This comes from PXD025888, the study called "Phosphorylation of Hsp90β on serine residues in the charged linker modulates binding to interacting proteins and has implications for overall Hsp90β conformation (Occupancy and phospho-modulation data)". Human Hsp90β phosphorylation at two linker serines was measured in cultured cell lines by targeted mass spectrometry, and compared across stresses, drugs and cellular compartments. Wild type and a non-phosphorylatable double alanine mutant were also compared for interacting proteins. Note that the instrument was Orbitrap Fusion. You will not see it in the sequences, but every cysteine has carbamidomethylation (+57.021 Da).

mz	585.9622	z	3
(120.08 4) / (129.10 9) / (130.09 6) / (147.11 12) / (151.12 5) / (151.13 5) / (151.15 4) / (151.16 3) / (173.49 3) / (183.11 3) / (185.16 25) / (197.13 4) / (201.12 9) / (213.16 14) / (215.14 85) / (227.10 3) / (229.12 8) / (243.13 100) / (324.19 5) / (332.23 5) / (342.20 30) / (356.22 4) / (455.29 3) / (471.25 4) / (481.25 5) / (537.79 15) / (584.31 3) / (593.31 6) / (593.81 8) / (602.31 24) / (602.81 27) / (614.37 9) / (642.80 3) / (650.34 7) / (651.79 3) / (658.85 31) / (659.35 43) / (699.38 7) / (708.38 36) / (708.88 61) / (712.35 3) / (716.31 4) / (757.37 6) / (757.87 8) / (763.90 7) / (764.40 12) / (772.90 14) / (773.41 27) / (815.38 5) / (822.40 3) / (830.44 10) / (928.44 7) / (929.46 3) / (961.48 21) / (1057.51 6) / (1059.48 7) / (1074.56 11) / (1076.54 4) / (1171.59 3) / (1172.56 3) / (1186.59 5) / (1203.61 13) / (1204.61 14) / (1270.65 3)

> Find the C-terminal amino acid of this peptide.
The residue is lysine (K).

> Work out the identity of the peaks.
129.10 = y1-H2O | 130.09 = y1-NH3 | 147.11 = y1 | 185.16 = int(VI-CO) | 201.12 = y4-H3PO4^2 | 213.16 = int(VI) | 215.14 = a2 | 229.12 = int(EV) | 243.13 = b2 | 324.19 = b3-H2O | 332.23 = y3 | 342.20 = b3 | 356.22 = int(IEI) | 455.29 = b4 | 471.25 = int(EVIE) | 481.25 = y9-H3PO4^2 | 537.79 = y10-H3PO4^2 | 584.31 = b5 | 602.31 = y11-H3PO4^2 | 602.81 = y11-H3PO4^2 13C | 614.37 = y6-H3PO4 | 642.80 = y11-NH3^2 | 658.85 = y12-H3PO4^2 | 659.35 = y12-H3PO4^2 13C | 708.38 = y13-H3PO4^2 | 708.88 = y13-H3PO4^2 13C | 712.35 = y6 | 757.37 = y13^2 | 757.87 = y13^2 13C | 772.90 = y14-H3PO4^2 | 830.44 = y8-H3PO4 | 928.44 = y8 | 961.48 = y9-H3PO4 | 1059.48 = y9 | 1074.56 = y10-H3PO4 | 1172.56 = y10 | 1203.61 = y11-H3PO4 | 1204.61 = y11-H3PO4 13C

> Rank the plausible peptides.
IEVIEIMTDRGS(+79.97)GKK (98%)

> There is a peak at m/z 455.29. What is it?
The annotation at m/z 455.29 is b4, which stands for the first 4 residues (IEVI), charge 1+.

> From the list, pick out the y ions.
y1, y3, y6, y8, y9, y10 and y13.

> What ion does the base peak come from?
Assignment for m/z 243.13: b2, i.e. the first 2 residues (IE), charge 1+.

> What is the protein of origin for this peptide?
Heterogeneous nuclear ribonucleoprotein A1 (HNRNPA1, P09651), residues 131 to 145; number of other genes with the same peptide: 2.